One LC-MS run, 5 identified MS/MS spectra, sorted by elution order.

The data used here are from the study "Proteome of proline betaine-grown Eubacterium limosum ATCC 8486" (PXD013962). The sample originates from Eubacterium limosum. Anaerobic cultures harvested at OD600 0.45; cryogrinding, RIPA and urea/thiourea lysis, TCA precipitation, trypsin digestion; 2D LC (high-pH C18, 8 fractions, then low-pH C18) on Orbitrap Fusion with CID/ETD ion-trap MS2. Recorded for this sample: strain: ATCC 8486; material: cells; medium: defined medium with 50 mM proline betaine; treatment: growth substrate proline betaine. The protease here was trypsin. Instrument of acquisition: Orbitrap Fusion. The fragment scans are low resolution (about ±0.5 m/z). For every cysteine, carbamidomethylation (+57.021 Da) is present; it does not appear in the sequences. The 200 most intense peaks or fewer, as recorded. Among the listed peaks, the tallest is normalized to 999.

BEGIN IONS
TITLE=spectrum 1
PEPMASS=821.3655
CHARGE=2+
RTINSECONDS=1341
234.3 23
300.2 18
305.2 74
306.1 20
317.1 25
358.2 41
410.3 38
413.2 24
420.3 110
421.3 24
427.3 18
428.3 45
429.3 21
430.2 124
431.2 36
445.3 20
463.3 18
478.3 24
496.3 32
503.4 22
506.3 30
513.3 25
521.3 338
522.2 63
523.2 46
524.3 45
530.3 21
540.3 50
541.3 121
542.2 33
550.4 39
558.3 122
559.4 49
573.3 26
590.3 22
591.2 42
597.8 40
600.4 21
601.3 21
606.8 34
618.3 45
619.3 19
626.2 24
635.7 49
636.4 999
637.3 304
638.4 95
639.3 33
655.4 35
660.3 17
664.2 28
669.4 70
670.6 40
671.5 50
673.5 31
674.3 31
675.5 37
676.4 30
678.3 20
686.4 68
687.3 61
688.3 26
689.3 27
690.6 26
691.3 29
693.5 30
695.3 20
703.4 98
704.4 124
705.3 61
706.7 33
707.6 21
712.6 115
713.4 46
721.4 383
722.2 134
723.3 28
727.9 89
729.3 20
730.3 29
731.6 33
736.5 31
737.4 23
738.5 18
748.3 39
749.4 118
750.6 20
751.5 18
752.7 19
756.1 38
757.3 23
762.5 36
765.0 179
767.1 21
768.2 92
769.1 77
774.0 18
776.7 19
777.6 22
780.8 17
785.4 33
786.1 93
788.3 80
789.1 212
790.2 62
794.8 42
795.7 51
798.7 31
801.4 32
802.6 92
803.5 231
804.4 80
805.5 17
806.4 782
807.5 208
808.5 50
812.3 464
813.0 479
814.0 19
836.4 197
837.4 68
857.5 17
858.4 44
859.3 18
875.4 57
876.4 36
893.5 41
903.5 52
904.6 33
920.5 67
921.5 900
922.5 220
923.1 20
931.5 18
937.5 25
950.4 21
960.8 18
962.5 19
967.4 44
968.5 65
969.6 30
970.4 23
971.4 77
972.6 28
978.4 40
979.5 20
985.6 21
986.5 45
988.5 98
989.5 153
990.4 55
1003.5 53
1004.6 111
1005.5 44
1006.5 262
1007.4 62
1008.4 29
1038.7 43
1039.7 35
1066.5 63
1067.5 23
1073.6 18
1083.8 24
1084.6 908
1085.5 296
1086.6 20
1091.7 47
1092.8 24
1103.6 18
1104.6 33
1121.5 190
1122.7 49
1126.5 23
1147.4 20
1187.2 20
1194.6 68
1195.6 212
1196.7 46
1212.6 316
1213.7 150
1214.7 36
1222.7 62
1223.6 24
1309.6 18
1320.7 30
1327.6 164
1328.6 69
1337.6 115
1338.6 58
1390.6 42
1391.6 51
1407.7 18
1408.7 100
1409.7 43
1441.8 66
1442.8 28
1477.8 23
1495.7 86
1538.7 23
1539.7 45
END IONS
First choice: LSNDQYN[Deamidated]GIDTDASK
Reliability: probable
Explained peaks:
y2+: 234.3
y3+: 305.2
y4+: 420.3
y5+: 521.3
y6+: 636.4
y7+: 749.4
y8+: 806.4
y9+: 921.5
y10+: 1084.6
y11+: 1212.6
y12+: 1327.6
y14++: 765.0
b4+: 430.2
b5+: 558.3
b6+: 721.4
b7+: 836.4
b8+: 893.5
b9+: 1006.5
b10+: 1121.5
b11+: 1222.7
b12+: 1337.6
b13+: 1408.7
b14+: 1495.7
y6-H2O+: 618.3
y9-H2O+: 903.5
y10-H2O+: 1066.5
y11-NH3+: 1195.6
b4-NH3+: 413.2
b5-H2O+: 540.3
b5-NH3+: 541.3
b6-H2O+: 703.4
b6-NH3+: 704.4
b8-H2O+: 875.4
b9-H2O+: 988.5
b9-NH3+: 989.5
b13-H2O+: 1390.6
b13-NH3+: 1391.6
b14-H2O+: 1477.8
a5+: 530.3
prec-H2O++: 812.3
y4+ isotope: 421.3
b4+ isotope: 431.2
y5+ isotope: 522.2
b5-NH3+ isotope: 542.2
b5+ isotope: 559.4
y6+ isotope: 637.3
b6-NH3+ isotope: 705.3
y7+ isotope: 750.6
y8+ isotope: 807.5
b7+ isotope: 837.4
y9-H2O+ isotope: 904.6
y9+ isotope: 922.5
b9-NH3+ isotope: 990.4
b9+ isotope: 1007.4
y10+ isotope: 1085.5
b10+ isotope: 1122.7
y11-NH3+ isotope: 1196.7
y11+ isotope: 1213.7
b11+ isotope: 1223.6
y12+ isotope: 1328.6
b12+ isotope: 1338.6
b13+ isotope: 1409.7

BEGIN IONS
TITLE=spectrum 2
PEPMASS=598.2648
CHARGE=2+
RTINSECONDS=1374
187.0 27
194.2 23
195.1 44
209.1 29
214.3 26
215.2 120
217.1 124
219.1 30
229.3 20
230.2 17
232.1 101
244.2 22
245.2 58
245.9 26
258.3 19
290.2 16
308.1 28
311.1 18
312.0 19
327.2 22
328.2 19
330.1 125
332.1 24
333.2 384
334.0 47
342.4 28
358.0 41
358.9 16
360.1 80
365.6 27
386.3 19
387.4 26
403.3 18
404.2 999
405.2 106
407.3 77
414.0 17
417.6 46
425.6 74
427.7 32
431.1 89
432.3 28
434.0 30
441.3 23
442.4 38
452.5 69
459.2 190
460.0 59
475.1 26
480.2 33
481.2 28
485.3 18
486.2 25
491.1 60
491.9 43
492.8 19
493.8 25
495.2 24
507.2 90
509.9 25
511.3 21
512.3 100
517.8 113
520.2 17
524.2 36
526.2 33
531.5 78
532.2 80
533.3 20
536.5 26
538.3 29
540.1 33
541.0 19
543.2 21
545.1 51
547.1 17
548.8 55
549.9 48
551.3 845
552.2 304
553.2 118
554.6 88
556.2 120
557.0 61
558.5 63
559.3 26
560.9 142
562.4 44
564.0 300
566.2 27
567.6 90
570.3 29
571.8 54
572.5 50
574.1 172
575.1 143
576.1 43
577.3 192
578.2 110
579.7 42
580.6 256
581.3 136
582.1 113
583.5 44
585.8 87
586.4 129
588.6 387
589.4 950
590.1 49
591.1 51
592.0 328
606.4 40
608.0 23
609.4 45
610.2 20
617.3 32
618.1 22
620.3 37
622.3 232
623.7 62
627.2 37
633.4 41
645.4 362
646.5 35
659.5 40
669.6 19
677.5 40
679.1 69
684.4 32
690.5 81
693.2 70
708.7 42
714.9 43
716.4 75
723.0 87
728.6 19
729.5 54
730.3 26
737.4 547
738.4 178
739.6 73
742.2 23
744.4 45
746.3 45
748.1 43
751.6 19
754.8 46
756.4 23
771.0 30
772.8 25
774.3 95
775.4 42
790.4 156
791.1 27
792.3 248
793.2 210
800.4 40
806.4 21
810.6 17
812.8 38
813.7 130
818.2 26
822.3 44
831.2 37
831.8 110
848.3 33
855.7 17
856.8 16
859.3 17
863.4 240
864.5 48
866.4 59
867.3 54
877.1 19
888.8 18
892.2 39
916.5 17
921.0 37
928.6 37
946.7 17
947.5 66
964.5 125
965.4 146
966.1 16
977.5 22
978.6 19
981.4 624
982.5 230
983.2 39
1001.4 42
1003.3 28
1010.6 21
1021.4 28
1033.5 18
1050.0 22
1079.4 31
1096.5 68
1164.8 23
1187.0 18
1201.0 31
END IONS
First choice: VDN[Deamidated]EDAFATGR
Reliability: secure
Explained peaks:
y2+: 232.1
y3+: 333.2
y4+: 404.2
y5+: 551.3
y6+: 622.3
y7+: 737.4
y8+: 866.4
y9+: 981.4
y10+: 1096.5
b3+: 330.1
b4+: 459.2
b5+: 574.1
b6+: 645.4
b7+: 792.3
b8+: 863.4
b9+: 964.5
b10+: 1021.4
b4-H2O+: 441.3
b5-H2O+: 556.2
b6-H2O+: 627.2
b7-H2O+: 774.3
a4+: 431.1
b2+ or y2-NH3+: 215.2
prec-H2O++: 589.4
y4+ isotope: 405.2
b4+ isotope: 460.0
y5+ isotope: 552.2
b6+ isotope: 646.5
y7+ isotope: 738.4
b7-H2O+ isotope: 775.4
b8+ isotope: 864.5
y9+ isotope: 982.5

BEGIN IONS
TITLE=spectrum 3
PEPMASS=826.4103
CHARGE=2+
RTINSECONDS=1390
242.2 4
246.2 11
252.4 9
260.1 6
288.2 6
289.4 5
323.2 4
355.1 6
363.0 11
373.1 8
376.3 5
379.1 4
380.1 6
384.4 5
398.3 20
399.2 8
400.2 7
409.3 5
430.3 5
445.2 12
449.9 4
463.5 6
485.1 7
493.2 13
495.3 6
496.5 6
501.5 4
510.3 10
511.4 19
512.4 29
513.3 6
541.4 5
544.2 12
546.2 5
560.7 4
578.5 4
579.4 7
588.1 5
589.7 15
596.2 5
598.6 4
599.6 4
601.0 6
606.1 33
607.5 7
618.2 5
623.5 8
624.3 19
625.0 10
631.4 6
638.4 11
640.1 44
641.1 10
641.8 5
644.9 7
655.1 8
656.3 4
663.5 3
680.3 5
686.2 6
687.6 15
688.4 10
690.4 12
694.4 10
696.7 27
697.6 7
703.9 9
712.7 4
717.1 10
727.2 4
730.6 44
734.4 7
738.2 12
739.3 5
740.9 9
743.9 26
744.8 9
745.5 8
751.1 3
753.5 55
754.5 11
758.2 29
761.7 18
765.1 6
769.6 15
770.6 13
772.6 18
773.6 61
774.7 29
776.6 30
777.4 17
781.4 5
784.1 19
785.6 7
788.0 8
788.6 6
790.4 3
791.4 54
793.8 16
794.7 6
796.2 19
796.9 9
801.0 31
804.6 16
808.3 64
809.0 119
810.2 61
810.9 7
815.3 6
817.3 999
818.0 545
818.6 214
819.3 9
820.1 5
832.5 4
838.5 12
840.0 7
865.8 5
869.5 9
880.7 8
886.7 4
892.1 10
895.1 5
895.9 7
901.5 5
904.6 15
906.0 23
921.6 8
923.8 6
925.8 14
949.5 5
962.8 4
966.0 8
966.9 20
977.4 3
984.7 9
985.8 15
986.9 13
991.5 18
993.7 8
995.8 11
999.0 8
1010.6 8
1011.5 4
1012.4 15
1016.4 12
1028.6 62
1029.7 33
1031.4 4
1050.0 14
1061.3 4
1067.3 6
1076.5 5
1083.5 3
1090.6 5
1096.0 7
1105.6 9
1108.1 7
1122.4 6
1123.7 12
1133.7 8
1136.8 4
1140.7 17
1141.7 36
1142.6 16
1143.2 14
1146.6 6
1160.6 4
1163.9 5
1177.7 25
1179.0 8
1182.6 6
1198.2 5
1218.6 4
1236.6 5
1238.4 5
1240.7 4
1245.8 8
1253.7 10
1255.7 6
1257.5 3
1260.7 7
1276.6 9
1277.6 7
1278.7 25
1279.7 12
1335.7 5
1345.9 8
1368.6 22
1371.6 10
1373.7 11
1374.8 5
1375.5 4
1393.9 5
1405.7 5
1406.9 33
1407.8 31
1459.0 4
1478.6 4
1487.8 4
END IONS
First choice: QMIHIMQEELHNK isolated at M+1
Reliability: secure
Explained peaks:
y3+: 398.3
y8+: 1028.6
y9+: 1141.7
y10+: 1278.7
y11++: 696.7
prec-H2O++: 817.3
y8+ isotope: 1029.7
y9+ isotope: 1142.6
y10+ isotope: 1279.7

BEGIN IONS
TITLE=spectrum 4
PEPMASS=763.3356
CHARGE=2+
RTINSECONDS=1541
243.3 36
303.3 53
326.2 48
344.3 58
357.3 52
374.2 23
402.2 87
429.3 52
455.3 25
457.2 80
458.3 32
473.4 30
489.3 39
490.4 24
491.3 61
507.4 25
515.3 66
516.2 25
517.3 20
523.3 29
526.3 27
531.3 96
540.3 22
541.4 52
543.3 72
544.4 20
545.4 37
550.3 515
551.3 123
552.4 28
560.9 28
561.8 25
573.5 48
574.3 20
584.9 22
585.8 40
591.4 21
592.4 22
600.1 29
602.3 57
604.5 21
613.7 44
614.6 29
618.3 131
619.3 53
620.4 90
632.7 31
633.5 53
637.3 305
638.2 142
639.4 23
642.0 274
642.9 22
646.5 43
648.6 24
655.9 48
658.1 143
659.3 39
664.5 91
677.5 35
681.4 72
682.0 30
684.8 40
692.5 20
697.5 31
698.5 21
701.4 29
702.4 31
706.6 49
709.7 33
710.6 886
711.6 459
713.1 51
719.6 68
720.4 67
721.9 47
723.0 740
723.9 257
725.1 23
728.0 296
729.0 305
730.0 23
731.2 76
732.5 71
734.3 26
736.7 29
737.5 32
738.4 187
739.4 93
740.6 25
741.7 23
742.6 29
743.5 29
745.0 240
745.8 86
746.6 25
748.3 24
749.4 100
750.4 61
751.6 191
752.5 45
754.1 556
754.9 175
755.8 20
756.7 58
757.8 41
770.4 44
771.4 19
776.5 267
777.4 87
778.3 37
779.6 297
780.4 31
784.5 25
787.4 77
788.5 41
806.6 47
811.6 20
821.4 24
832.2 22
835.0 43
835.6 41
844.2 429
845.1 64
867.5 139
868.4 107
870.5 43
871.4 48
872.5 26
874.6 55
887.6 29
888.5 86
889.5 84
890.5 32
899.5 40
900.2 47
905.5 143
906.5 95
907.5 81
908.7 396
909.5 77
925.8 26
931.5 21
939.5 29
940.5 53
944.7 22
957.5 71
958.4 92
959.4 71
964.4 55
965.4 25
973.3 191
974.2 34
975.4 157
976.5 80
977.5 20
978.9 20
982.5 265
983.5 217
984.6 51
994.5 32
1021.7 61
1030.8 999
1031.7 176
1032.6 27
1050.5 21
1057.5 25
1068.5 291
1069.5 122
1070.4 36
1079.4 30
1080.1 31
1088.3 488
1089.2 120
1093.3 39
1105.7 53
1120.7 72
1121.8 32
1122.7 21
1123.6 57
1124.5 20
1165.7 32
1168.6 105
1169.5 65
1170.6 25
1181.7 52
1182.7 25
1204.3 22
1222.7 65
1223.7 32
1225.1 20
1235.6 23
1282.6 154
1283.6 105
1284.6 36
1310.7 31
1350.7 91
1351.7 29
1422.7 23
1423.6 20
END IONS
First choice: LENWDETSPYDR isolated at M+1
Reliability: secure
Explained peaks:
y4+: 550.3
y5+: 637.3
y6+: 738.4
y7+: 867.5
y8+: 982.5
y9+: 1168.6
y10+: 1282.6
y10++: 642.0
b2+: 243.3
b3+: 357.3
b4+: 543.3
b5+: 658.1
b6+: 787.4
b7+: 888.5
b8+: 975.4
b10+: 1235.6
b11+: 1350.7
b4-NH3+: 526.3
b6-NH3+: 770.4
b7-NH3+: 871.4
b8-NH3+: 958.4
prec-H2O++: 754.1
b4+ isotope: 544.4
y4+ isotope: 551.3
y5+ isotope: 638.2
b5+ isotope: 659.3
y6+ isotope: 739.4
b6-NH3+ isotope: 771.4
b6+ isotope: 788.5
b7-NH3+ isotope: 872.5
b8-NH3+ isotope: 959.4
b8+ isotope: 976.5
y9+ isotope: 1169.5
y10+ isotope: 1283.6
b11+ isotope: 1351.7

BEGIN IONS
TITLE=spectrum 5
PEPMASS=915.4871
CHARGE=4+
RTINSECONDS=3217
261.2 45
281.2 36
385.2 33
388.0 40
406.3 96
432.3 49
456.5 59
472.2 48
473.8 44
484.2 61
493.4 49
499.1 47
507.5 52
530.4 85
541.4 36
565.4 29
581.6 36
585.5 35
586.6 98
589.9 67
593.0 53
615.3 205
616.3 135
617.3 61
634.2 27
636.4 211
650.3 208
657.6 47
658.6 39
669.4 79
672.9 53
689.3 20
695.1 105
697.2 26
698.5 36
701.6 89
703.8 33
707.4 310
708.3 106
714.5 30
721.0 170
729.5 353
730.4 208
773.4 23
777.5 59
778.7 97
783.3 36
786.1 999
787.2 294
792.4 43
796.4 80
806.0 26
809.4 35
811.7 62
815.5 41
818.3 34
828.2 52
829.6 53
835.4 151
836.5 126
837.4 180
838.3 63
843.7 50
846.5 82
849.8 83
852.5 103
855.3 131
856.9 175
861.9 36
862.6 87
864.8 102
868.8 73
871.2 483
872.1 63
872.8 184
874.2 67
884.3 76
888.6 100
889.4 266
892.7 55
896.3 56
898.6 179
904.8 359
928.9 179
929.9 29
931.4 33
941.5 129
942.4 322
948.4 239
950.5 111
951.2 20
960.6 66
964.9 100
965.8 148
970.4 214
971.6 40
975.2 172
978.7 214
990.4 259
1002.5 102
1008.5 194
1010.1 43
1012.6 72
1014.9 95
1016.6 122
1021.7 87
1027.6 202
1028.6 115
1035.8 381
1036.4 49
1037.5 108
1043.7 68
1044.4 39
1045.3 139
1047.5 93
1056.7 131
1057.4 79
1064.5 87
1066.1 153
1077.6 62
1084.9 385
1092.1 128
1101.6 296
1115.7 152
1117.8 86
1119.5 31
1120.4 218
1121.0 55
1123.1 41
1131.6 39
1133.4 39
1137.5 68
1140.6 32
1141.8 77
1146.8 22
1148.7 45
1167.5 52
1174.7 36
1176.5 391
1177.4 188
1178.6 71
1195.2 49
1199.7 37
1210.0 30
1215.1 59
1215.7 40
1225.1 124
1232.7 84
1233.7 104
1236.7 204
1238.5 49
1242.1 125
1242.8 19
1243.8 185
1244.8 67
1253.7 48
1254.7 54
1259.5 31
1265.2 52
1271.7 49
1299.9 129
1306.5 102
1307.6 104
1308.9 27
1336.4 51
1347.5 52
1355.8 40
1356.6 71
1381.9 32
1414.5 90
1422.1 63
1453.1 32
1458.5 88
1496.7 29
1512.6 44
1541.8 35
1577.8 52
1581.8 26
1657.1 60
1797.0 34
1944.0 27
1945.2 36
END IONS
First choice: LGANHPMGPLALGDLIGLDVVLAIMEVLQAETGSDK isolated at M+1
Reliability: secure
Explained peaks:
y4+: 406.3
y6+: 636.4
y7+: 707.4
y8+: 835.4
y9+: 948.4
y10+: 1047.5
y11+: 1176.5
y12+: 1307.6
y16++: 852.5
y23++: 1215.1
y24++: 1243.8
b11++: 530.4
b13++: 615.3
b15++: 729.5
b16++: 786.1
b18++: 871.2
b19++: 928.9
b21++: 1027.6
b25++: 1242.1
b26++: 1306.5
b27++: 1355.8
y7-H2O+: 689.3
y20-H2O++: 1035.8
b10-H2O+: 970.4
b25-H2O++: 1232.7
y7+ isotope: 708.3
y11+ isotope: 1177.4